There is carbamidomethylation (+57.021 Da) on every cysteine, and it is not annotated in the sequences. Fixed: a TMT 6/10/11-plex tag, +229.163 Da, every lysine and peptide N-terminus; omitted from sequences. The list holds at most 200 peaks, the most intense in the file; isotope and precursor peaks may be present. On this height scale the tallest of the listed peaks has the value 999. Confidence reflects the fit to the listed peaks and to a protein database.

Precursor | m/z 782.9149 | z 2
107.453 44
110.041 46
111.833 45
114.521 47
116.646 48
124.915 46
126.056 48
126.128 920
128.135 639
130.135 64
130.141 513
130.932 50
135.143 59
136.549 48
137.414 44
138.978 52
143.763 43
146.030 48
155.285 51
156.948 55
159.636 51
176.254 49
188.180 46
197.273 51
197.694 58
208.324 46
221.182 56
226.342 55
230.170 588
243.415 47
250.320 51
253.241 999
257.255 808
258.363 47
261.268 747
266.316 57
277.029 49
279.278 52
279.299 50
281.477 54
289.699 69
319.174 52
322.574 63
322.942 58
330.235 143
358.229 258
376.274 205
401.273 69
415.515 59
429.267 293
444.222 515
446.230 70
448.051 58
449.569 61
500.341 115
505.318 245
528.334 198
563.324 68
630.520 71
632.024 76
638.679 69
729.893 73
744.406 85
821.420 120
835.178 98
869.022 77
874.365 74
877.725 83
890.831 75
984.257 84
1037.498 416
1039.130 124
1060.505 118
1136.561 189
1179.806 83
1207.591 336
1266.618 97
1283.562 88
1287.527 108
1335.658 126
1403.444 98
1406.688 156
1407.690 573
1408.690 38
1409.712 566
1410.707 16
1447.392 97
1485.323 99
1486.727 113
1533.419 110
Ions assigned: 376.274 [y1 +K] | 505.318 [y2 +E] | 821.420 [y5 +SND] | 1037.498 [y7 +SE] | 1136.561 [y8 +V] | 1207.591 [y9 +A] | 358.229 [b1 +Q] | 429.267 [b2 +A] | 528.334 [b3 +V] | 744.406 [b5 +SE] | 1060.505 [b8 +SND] | 330.235 [a1] | 401.273 [a2] | 500.341 [a3] | 230.170 [whole tag] | 126.128 [reporter] | 128.135 [reporter] | 130.135 [reporter] | 130.141 [reporter]
Suggested sequence: QAVSESNDEK
Confidence: confident
Molecular formula: C59[13C]8H111N15[15N]2O25 | Cleavages seen: 6 of 9 | From protein: Uncharacterized protein (MGAL_10B026389, A0A8B6EVR0) | Neutral mass: 1563.815 Da

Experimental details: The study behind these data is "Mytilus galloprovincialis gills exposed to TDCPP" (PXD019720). Sample species: Mytilus galloprovincialis. The sample: run type: fraction series; material: gills; mixed conditions: control, solvent control (acetone) and TDCPP 10 µg/L at 7 and 28 days; extract: high pH reversed-phase peptide fraction; fraction: fraction 1. The digestion used trypsin. Recorded on LTQ Orbitrap Elite.